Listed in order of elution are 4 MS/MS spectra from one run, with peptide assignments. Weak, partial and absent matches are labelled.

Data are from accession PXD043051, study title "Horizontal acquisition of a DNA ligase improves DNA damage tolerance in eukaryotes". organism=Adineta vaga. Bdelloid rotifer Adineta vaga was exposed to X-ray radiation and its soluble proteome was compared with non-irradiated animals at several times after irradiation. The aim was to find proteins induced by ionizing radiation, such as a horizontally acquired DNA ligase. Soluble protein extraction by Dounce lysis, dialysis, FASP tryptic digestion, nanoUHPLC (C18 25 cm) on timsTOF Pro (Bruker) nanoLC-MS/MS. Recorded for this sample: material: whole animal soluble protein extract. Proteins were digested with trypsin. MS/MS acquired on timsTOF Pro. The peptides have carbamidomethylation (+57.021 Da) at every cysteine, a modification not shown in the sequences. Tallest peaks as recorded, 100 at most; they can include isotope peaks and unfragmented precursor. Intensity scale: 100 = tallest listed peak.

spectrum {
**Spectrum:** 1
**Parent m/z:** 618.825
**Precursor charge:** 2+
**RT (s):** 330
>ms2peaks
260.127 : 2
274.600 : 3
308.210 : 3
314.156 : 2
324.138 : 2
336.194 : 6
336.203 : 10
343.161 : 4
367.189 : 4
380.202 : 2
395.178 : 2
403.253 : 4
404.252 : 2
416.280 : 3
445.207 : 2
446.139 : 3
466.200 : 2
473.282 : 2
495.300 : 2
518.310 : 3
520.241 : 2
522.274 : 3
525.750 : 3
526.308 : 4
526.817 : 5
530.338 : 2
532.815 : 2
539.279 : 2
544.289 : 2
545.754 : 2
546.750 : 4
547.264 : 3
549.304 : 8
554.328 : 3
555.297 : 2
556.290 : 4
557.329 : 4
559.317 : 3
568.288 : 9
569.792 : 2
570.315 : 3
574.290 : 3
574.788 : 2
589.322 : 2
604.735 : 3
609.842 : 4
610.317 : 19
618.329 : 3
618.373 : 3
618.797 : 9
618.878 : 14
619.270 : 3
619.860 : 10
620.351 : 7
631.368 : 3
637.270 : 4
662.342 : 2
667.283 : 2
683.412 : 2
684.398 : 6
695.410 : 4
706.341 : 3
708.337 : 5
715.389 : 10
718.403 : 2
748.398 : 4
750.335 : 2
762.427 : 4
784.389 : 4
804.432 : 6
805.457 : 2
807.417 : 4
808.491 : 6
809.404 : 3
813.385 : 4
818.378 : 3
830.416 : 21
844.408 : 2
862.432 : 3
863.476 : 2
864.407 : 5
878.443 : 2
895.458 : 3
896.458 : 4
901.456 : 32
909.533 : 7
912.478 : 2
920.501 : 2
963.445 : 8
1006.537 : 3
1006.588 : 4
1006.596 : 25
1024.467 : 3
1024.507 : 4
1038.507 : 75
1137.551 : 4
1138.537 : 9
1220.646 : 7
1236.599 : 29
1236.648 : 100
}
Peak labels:
1236.648,precursor+
1038.507,y9+
901.456,y8+
830.416,y7+
610.317,precursor-NH3++
336.203,b3+
715.389,y6+
813.385,y7-NH3+
522.274,b5+
818.378,b8-NH3+
308.210,a3+
473.282,y4+
Match: VVHADQNAVQR
Posterior probability: 0.50
Neutral mass: 1235.635 Da

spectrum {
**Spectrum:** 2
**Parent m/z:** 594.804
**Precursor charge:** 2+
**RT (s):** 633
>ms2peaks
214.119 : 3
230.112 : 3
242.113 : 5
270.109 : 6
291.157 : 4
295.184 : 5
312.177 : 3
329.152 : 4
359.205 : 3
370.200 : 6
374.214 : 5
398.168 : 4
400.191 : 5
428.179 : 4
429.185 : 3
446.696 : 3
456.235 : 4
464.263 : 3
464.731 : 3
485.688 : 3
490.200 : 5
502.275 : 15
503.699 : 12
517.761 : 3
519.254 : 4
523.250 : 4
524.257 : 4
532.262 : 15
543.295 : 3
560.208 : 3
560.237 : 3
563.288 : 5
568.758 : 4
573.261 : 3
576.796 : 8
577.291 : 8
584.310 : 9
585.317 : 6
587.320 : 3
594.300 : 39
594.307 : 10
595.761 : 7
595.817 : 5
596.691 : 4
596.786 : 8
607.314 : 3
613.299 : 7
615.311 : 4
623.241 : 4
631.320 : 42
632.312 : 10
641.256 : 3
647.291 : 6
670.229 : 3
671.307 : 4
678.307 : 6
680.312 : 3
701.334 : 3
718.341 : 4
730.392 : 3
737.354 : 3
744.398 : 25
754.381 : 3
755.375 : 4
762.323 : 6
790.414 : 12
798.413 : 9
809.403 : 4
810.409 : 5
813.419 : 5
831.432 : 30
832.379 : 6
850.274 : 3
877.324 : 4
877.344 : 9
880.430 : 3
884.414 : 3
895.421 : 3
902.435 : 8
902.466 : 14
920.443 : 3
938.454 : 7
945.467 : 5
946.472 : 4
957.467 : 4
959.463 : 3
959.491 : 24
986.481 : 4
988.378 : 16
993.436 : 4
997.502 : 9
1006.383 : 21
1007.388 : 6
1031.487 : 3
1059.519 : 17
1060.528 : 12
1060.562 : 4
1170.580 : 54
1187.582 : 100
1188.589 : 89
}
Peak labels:
1188.589,precursor+
631.320,y5+
831.432,y7+
744.398,y6+
959.491,y9+
502.275,y4+
902.466,y8+
613.299,y5-H2O+
270.109,b3-NH3+
374.214,y3+
813.419,y7-H2O+
428.179,b5-NH3+
230.112,b2+
Match: QTGASLEQAQR
Posterior probability: 0.99
Calculated mass: 1187.5895 Da
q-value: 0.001
Neutral mass: 1187.593 Da
Order not fixed by the main ion series: Q1-T2, A9-R11

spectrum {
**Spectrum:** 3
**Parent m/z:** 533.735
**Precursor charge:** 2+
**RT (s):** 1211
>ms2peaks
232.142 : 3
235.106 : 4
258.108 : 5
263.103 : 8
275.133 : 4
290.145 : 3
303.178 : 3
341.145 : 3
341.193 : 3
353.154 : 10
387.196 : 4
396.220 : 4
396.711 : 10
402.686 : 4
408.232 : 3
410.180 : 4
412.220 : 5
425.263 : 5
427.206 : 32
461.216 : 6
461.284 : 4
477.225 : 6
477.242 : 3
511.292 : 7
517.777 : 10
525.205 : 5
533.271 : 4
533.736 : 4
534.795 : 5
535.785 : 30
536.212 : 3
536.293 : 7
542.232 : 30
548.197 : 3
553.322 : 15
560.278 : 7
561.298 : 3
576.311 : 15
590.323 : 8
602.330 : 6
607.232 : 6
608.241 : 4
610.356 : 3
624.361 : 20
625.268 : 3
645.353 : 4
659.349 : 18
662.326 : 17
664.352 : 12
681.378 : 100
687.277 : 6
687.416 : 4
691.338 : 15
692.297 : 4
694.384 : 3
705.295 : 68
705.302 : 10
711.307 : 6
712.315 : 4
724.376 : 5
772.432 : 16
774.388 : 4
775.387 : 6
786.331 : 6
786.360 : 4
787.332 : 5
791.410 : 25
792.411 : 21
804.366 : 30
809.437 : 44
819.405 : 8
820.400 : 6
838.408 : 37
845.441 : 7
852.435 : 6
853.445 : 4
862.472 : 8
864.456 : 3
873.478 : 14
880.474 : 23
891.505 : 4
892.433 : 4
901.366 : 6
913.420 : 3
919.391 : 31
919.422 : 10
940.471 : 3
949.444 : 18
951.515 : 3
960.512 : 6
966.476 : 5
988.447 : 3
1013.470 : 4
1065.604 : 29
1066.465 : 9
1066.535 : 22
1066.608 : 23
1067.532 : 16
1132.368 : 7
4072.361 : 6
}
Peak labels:
705.295,y5+
427.206,y3+
919.391,y7+
542.232,y4+
804.366,y6+
353.154,y5++
1066.465,precursor+
263.103,b2+
525.205,y4-NH3+
533.736,precursor++
235.106,a2+
786.360,y6-H2O+
410.180,y3-NH3+
402.686,y6++
290.145,y2+
Match: FDVYDHDR
Posterior probability: 0.98
Calculated mass: 1065.4516 Da
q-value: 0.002
Neutral mass: 1065.455 Da
Order not fixed by the main ion series: D7-R8

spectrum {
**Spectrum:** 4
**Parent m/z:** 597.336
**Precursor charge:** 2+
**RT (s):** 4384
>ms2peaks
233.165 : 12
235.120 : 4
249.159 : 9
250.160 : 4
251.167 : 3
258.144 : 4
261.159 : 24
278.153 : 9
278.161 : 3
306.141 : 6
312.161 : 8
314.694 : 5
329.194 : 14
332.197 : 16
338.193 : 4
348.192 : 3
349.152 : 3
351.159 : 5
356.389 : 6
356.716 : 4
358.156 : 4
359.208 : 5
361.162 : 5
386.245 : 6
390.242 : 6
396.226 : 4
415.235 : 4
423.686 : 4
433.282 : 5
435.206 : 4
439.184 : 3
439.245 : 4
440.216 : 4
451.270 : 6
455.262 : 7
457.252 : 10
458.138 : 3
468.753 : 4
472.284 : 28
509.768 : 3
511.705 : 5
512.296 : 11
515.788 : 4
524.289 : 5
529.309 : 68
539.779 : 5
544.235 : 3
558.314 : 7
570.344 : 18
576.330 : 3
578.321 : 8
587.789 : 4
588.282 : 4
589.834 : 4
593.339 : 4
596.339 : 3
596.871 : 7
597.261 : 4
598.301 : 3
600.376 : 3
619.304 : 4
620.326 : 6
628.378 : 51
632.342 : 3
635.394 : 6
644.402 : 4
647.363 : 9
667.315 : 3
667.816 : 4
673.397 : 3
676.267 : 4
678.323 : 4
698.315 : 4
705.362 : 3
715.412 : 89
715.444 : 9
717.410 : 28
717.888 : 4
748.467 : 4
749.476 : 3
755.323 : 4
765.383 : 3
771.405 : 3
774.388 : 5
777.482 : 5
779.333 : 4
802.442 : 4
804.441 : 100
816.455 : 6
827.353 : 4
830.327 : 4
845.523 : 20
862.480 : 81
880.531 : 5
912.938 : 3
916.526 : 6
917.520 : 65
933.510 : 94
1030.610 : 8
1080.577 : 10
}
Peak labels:
804.441,y7+
917.520,y8+
717.410,y6+
570.344,y5+
329.194,y3+
457.252,y4+
249.159,a2+
1030.610,y9+
390.242,b3+
359.208,y6++
439.245,y4-H2O+
396.226,int. LQPG
348.192,int. LSF
Match: YILSFLQPGR
Posterior probability: 0.95
Calculated mass: 1192.6604 Da
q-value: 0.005
Neutral mass: 1192.657 Da
Order not fixed by the main ion series: P8-R10